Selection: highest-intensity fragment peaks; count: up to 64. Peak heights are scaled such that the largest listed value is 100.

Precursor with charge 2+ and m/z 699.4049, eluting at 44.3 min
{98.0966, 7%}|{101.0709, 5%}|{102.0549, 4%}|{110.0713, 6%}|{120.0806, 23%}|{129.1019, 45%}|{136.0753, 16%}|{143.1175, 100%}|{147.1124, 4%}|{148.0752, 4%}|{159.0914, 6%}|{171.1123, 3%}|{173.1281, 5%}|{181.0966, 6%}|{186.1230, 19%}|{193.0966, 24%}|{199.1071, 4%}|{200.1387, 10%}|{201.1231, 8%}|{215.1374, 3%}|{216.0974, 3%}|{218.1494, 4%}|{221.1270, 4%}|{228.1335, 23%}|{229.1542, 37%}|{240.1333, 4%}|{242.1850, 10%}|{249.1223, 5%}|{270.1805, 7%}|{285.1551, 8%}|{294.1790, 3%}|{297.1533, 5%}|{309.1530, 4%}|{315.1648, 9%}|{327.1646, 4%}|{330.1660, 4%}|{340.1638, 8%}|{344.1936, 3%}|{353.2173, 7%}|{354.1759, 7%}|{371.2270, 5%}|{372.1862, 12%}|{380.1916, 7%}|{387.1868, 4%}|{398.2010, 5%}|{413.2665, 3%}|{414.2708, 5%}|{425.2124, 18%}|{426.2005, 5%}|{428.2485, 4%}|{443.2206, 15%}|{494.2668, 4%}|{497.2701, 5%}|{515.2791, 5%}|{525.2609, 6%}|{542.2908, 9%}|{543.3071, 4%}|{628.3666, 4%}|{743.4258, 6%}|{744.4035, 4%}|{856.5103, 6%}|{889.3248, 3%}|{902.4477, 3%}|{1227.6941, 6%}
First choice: (cam)-LGGSAVISLEGKPL 0.90
Modifications: carbamidomethylation on the N-terminus | Calculated mass: 1396.7926 Da | Precursor error: +1.9 ppm | Measured neutral mass: 1396.795 Da
Ions assigned:
229.1542  y2+
414.2708  y4+
543.3071  y5+
743.4258  y7+
856.5103  y8+
1227.6941  y13+
171.1123  b1+
228.1335  b2+
285.1551  b3+
372.1862  b4+
443.2206  b5+
542.2908  b6+
354.1759  b4-H2O+
425.2124  b5-H2O+
143.1175  a1+
200.1387  a2+
344.1936  a4+
173.1281  int. IS-CO
186.1230  int. GK
201.1231  int. IS
216.0974  int. GSA
297.1533  int. EGK-H2O
315.1648  int. EGK
330.1660  int. SLE
371.2270  int. SAVI
387.1868  int. SLEG
428.2485  int. LEGK
102.0549  immonium E

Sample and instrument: Conditions of this sample: material: lung. Digestion was done with trypsin. Fragmentation was done with HCD.